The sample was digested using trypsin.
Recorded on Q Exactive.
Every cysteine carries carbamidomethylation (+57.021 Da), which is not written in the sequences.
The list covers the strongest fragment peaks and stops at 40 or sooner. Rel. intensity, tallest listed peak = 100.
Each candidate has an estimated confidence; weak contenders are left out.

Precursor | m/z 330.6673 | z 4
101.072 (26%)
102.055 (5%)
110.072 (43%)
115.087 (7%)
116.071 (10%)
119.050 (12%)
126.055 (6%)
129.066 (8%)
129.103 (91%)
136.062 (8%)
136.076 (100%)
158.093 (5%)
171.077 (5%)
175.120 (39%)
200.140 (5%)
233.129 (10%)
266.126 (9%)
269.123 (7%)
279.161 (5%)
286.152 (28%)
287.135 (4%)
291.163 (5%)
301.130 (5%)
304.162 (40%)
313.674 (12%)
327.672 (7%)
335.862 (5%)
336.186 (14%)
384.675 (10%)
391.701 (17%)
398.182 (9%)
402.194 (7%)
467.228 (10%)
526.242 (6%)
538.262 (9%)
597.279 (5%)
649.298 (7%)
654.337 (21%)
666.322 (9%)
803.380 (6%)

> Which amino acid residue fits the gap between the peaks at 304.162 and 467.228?
The gap amounts to 163.066; the matching residue is tyrosine (Y) at residue mass 163.063.

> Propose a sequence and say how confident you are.
#1 GAKPYHQAYER - 99%

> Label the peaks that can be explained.
imm(Y) at 136.08, imm(H) at 110.07, y2 at 304.16, y1 at 175.12, y2-18 at 286.15, a2 at 101.07, b6 at 654.34, b7^2 at 391.70, y3 at 467.23, y4 at 538.26, y5 at 666.32, internal-HQ at 266.13, internal-PYH at 398.18, b2 at 129.07, y6^2 at 402.19, b6^2 at 327.67, y5-17 at 649.30, y6 at 803.38, internal-PYHQ at 526.24, internal-PYHQA at 597.28, internal-AK at 200.14, y1-17 at 158.09, internal-YH at 301.13, imm(E) at 102.06, y2-17 at 287.14

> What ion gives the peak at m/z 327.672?
The peak at m/z 327.672 belongs to b6^2, i.e. the first 6 residues (GAKPYH), charge 2+.

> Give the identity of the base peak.
Ion: imm(Y). m/z: 136.076. Corresponds to the immonium ion of tyrosine.

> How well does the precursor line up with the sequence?
The m/z should be 330.6677 in theory, so the error is -1.3 ppm.